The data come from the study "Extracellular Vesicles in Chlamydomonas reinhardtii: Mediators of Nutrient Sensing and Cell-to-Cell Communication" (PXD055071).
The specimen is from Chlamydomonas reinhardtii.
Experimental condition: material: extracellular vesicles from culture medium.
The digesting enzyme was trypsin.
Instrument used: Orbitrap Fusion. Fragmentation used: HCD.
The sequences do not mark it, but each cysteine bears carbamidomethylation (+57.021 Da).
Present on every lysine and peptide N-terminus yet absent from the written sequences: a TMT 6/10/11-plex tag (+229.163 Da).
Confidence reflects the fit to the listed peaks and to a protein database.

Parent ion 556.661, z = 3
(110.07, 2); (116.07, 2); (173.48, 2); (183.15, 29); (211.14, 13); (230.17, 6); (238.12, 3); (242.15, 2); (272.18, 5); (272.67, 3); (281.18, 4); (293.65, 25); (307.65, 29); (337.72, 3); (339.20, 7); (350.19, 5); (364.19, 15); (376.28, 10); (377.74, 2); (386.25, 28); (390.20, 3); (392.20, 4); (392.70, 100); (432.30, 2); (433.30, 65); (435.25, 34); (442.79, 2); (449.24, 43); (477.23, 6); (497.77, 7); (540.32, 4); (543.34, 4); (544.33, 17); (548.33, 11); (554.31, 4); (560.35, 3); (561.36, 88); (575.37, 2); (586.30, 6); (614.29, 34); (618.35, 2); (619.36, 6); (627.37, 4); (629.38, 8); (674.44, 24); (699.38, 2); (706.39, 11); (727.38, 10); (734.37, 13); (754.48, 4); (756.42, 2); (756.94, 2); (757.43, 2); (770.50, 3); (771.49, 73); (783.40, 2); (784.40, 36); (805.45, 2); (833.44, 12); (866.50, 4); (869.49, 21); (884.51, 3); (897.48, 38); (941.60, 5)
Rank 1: CSHLGLPIQGK, probability 0.99
Matched intensity: 80% | Cleavages seen: 10 of 10 | From protein: Uncharacterized protein (CHLRE_02g093650v5, A8I9I9) | Protein positions: 66-76 | Species: Chlamydomonas reinhardtii
Annotation:
392.70 → b_5++
561.36 → y_3
771.49 → y_5
433.30 → y_2
449.24 → b_6++
897.48 → b_6
784.40 → b_5
614.29 → b_3
307.65 → b_3++
183.15 → int(LP-CO)
386.25 → y_5++
674.44 → y_4
869.49 → a_6
544.33 → y_3-NH3
364.19 → b_4++
211.14 → int(LP)
376.28 → y_1
727.38 → b_4
339.20 → int(PIQ)
497.77 → b_7++
230.17 → intact tag
586.30 → a_3
477.23 → b_2
941.60 → y_7
543.34 → y_3-H2O
554.31 → b_8++
281.18 → y_3++
272.67 → y_3-NH3++
390.20 → b_1
337.72 → y_4++
699.38 → a_4
442.79 → y_6++
377.74 → y_5-NH3++
618.35 → b_9++
110.07 → Imm-H
242.15 → int(IQ)